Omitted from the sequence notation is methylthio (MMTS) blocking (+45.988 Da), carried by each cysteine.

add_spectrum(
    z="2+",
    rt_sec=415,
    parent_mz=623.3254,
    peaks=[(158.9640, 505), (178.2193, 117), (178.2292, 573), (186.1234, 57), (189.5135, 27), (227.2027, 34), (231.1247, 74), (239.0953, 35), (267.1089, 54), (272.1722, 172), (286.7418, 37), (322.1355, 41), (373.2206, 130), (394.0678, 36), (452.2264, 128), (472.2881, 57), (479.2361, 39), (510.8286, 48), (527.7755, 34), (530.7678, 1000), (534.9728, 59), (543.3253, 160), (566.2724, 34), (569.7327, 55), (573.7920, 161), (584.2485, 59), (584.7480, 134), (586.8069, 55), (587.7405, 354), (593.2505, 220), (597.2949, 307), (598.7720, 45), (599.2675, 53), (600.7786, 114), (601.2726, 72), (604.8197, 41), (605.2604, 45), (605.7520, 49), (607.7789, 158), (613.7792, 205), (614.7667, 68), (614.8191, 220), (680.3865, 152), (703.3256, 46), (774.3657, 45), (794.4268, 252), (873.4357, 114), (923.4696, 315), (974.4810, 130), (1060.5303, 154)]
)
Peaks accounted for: b2 186.12, internal HE 267.11, y2 272.17, y3 373.22, b4 452.23, y4 472.29, b9-NH3²⁺ 479.24, y9²⁺ 530.77, y5 543.33, b5 566.27, p-NH3²⁺ 614.82, y6 680.39, b6 703.33, b7 774.37, y7 794.43, b8 873.44, y8 923.47, b9 974.48, y9 1060.53
Leading candidate: GKHENHAVTPR
Probability: 0.99
Not ruled out: none
Modified residues: none
Formula: C52H84N20O16
Calculated monoisotopic mass: 1244.6374 Da
Mass error: -0.9 ppm
Intensity explained: 46%
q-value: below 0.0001
Taxon: Mus musculus
Observed mass: 1244.636 Da

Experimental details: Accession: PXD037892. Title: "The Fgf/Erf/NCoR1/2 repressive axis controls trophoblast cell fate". Sampled organism(s): Mus musculus. Sample details: strain: TSGFP trophoblast stem cell line; material: trophoblast stem cells; genotype: Tbl1x-3xFlag overexpression; treatment: PD0325901; dose: 3 µM; extract: anti-FLAG co-immunoprecipitation of nuclear extract, on-bead digest; method: Orbitrap Fusion Lumos. Proteolysis was carried out with trypsin. Fragmentation mode: HCD.